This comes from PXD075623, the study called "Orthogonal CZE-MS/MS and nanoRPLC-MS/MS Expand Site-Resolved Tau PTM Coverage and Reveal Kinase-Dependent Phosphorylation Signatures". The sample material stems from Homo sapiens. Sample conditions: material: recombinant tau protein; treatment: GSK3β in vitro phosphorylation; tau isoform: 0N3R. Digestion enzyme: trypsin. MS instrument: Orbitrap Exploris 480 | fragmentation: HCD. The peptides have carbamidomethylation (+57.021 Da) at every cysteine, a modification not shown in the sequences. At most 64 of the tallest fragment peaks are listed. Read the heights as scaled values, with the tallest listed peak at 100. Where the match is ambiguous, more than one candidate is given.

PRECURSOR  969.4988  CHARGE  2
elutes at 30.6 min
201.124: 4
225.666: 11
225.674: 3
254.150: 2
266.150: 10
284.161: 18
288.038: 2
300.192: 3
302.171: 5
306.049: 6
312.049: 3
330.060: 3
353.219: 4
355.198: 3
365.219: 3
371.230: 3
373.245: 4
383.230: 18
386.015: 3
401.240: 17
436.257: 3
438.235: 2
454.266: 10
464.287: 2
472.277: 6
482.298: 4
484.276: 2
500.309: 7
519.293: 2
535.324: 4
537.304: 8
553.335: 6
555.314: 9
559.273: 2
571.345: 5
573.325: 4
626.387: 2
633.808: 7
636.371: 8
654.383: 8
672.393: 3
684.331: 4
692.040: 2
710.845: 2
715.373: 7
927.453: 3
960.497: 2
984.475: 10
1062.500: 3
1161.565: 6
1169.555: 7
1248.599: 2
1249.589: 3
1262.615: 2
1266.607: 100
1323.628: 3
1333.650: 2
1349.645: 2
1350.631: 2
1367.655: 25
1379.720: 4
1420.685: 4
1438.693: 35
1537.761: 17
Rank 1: VTTVVATPGQGPDRPQEVS (confidence 99%)
Molecular formula: C82H136N24O30
Cleavages seen: 11 of 18
From protein: Glycogen synthase kinase-3 beta (GSK3B, P49841)
Termini: one end was not made by the enzyme
Explained peaks: 201.124 b2; 284.161 b3-H2O; 300.192 int TVV; 302.171 b3; 371.230 int TVVA; 373.245 a4; 383.230 b4-H2O; 401.240 b4; 482.298 b5-H2O; 500.309 b5; 553.335 b6-H2O; 559.273 y5; 571.345 b6; 633.808 y12 2+; 654.383 b7-H2O; 672.393 b7; 684.331 y13 2+; 710.845 y14-H2O 2+; 715.373 y6; 927.453 y8; 960.497 prec-H2O 2+; 984.475 y9; 1169.555 y11; 1248.599 y12-H2O; 1249.589 y12-NH3; 1266.607 y12; 1349.645 y13-H2O; 1350.631 y13-NH3; 1367.655 y13; 1379.720 b14; 1420.685 y14-H2O; 1438.693 y14; 1537.761 y15